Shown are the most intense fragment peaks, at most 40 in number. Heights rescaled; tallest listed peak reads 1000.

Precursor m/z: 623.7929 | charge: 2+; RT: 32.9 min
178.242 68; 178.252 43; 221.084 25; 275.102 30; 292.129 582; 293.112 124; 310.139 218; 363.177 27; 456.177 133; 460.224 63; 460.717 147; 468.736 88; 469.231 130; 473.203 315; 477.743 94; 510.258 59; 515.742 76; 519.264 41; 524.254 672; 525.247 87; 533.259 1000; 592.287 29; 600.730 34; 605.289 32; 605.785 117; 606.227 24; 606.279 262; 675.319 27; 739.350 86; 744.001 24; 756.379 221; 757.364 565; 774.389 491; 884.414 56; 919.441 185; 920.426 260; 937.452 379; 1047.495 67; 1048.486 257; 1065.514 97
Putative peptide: QPHPNTVYQY (90%)
PTMs: none
Calculated mass: 1245.5778 Da
Share of listed intensity explained: 82%
Protein: Stathmin-3 (STMN3, Q9NZ72)
Protein's organism: Homo sapiens
Order not shown by the fragments: Q1-H3, P4-T6
Fragment annotation:
- 533.259: b9²⁺
- 524.254: b9-H2O²⁺
- 292.129: y2-H2O
- 757.364: b7-NH3
- 774.389: b7
- 937.452: b8
- 473.203: y3
- 920.426: b8-NH3
- 1048.486: b9-NH3
- 756.379: b7-H2O
- 310.139: y2
- 919.441: b8-H2O
- 460.717: b8-NH3²⁺
- 456.177: y3-NH3
- 469.231: b8²⁺
- 293.112: y2-NH3
- 1065.514: b9
- 1047.495: b9-H2O
- 884.414: y7
- 363.177: b3
- 675.319: b6

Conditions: The biological material was derived from Homo sapiens. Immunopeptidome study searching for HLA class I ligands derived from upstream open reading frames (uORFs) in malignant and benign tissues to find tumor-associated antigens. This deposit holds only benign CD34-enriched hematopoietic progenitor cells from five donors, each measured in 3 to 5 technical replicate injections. Sample details: material: CD34-enriched hematopoietic progenitor cells from mobilized blood; clinical group: benign (no hematological malignancy); extract: HLA class I peptides (W6/32 immunoaffinity); method: nano-LC-MS/MS, Orbitrap Fusion Lumos, CID, positive. Measurement was carried out with no protease digestion. Note that fragmentation was by CID.